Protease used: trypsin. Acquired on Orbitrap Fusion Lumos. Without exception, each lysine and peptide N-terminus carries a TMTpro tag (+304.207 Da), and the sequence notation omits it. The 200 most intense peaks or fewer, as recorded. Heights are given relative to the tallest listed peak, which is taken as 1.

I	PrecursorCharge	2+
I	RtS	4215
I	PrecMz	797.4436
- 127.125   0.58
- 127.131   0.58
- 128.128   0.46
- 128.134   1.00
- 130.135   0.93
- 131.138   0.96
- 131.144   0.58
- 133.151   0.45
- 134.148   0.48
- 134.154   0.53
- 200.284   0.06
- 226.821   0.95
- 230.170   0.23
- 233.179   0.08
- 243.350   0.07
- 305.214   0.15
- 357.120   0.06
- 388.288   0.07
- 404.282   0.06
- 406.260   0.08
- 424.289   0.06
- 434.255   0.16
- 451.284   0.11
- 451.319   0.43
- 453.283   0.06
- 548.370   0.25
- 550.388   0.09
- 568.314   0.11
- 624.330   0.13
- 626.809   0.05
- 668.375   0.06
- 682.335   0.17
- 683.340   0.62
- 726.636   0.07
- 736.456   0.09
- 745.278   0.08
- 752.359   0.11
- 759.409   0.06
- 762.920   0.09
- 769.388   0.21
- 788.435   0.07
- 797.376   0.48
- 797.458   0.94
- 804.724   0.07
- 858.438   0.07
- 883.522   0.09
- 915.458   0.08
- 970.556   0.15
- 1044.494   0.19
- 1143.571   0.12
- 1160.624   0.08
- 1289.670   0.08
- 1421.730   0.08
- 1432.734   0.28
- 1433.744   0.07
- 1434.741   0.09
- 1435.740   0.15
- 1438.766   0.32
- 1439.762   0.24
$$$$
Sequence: EW[Trp->Kynurenin]SFGEVK
Probability: 90%
Next best: none in contention
Calculated mass: 1592.8696 Da
Precursor error: +1.9 ppm
Matched intensity: 57%
Cleavages seen: 7 of 7
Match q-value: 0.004
Measured neutral mass: 1592.873 Da
Order taken from the database: none
Peak annotations: 128.134 [reporter], 131.138 [reporter], 130.135 [reporter], 127.125 [reporter], 131.144 [reporter], 127.131 [reporter], 134.154 [reporter], 134.148 [reporter], 128.128 [reporter], 133.151 [reporter], 451.319 [y1], 1044.494 [b6], 434.255 [b1], 305.214 [whole tag], 970.556 [y6], 624.330 [b2], 1143.571 [b7], 550.388 [y2], 883.522 [y5], 736.456 [y4], 1160.624 [y7], 406.260 [a1], 915.458 [b5], 858.438 [b4], 788.435 [parent-H2O 2+]